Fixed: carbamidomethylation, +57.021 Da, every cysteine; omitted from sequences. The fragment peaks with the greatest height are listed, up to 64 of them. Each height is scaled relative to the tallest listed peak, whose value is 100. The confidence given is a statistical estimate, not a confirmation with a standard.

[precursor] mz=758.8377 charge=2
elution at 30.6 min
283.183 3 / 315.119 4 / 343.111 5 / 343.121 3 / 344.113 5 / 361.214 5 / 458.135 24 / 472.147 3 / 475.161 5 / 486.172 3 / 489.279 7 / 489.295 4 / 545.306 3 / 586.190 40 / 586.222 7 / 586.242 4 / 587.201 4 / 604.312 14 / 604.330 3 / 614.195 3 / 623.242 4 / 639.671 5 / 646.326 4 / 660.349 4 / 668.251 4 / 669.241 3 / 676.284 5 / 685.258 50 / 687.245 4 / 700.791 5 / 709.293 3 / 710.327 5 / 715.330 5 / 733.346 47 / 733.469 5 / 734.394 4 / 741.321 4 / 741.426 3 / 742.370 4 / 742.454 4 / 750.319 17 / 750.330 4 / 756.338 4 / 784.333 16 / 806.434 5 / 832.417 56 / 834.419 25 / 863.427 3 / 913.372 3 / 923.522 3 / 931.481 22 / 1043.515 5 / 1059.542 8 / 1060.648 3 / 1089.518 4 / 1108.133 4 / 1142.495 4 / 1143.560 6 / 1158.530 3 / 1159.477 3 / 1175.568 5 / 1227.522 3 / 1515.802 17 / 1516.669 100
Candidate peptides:
* VY(ph)DQVVEDLNSR	99%
Precursor mass error: +0.1 ppm
Explained intensity: 66%
Precursor neutral mass: 1515.661 Da
Order taken from the database: L9-R12
Ions assigned: y4 at 489.279; y5 at 604.312; y6 at 733.346; y7 at 832.417; y8 at 931.481; y9 at 1059.542; y11^2 at 709.293; b2 at 343.111; b3 at 458.135; b4 at 586.190; b5 at 685.258; b6 at 784.333; b7 at 913.372; y6-H2O at 715.330; y11-NH3^2 at 700.791; a6 at 756.338; precursor-NH3^2 at 750.319; precursor at 1516.669

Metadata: This sample is of Homo sapiens origin. The protease used was trypsin.